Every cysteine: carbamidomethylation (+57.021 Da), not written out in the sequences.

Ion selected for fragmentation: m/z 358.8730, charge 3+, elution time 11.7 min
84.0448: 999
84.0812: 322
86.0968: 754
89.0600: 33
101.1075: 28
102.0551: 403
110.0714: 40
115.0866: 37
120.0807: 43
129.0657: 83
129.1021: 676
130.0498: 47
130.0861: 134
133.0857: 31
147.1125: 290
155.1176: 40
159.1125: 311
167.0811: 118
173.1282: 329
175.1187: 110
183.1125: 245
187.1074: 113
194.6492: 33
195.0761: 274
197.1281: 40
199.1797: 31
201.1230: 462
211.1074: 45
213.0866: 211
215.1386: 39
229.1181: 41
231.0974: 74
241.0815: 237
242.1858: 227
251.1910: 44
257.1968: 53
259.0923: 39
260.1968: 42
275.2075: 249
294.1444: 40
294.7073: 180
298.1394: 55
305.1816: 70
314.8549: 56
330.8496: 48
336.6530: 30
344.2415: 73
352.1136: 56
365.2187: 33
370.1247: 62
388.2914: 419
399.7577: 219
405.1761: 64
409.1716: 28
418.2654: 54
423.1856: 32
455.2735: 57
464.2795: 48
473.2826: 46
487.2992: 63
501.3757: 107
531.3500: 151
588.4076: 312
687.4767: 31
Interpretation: EQ[Deamidated]EVSILKK (99%)
Modified residues: deamidation on Q2
Formula: C47H83N11O17
Theoretical neutral mass: 1073.5968 Da
Precursor mass error: +0.3 ppm
Explained intensity: 60%
Backbone bonds with an ion: 8 of 8
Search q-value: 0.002
Protein match: Myosin-9 (Myh9, Q8VDD5)
Residues: 1166-1174
Species: Mus musculus
Precursor neutral mass: 1073.597 Da
Labelled peaks: 84.0448 -> imm E-H2O, 86.0968 -> imm L/I, 129.1021 -> y1-H2O+, 388.2914 -> y3+, 102.0551 -> a1+, 84.0812 -> imm K-NH3, 588.4076 -> y5+, 147.1125 -> y1+, 275.2075 -> y2+, 241.0815 -> b2-H2O+, 399.7577 -> y7-H2O++, 294.7073 -> y5++, 130.0861 -> y1-NH3+, 501.3757 -> y4+, 231.0974 -> a2+, 344.2415 -> y6++, 370.1247 -> b3-H2O+, 257.1968 -> y2-H2O+, 464.2795 -> y8-H2O++, 473.2826 -> y8++, 251.1910 -> y4++, 259.0923 -> b2+, 194.6492 -> y3++, 687.4767 -> y6+, 101.1075 -> imm K

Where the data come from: The sample under study is from Mus musculus. Sample conditions: treatment: IgG control pull-down. The protease here was trypsin. Fragmentation by HCD; spectra measured on Q Exactive.